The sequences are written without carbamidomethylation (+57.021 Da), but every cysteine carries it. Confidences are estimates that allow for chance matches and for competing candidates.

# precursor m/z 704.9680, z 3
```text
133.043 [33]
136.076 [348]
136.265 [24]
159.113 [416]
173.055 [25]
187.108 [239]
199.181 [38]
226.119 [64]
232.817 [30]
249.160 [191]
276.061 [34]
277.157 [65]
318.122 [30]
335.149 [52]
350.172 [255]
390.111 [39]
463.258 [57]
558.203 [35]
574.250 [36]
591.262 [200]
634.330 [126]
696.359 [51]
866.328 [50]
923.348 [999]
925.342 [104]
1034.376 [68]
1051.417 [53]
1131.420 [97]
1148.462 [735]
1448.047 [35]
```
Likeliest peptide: SVYILDCNPQGCDQQCR (0.99)
Modifications: only the fixed ones | Calculated monoisotopic mass: 2111.8823 Da | Error: -0.1 ppm | Share of listed intensity explained: 90% | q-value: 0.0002 | Source protein: Tenascin-like isoform X1 (LOC113507201, A0A7E5WYC5) | Species: Trichoplusia ni | Observed mass: 2111.882 Da | Stretches of unproven order: S1-V2, L5-N8, C12-D13, C16-R17
Ion assignments: 133.043 -> immonium C(cam) | 136.076 -> immonium Y | 159.113 -> a2 | 187.108 -> b2 | 226.119 -> internal-PQ | 249.160 -> internal-YI-CO | 277.157 -> internal-YI | 318.122 -> y2-NH3 | 335.149 -> y2 | 350.172 -> b3 | 390.111 -> internal-DCN | 463.258 -> b4 | 558.203 -> internal-PQGCD | 574.250 -> y4-NH3 | 591.262 -> y4 | 866.328 -> y6 | 923.348 -> y7 | 1034.376 -> y8-NH3 | 1051.417 -> y8 | 1131.420 -> y9-NH3 | 1148.462 -> y9

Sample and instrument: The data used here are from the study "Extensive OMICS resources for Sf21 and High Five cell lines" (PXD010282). Organisms in this study: Spodoptera frugiperda and Trichoplusia ni. Sample conditions: strain: High Five; material: cells; extract: tryptic peptides, high pH reversed-phase prefractionated; method: MaxQuant Andromeda peak list, HCD FTMS. The protease here was trypsin. The peak lists were processed by MaxQuant, which moves fragments of known charge to their 1+ m/z.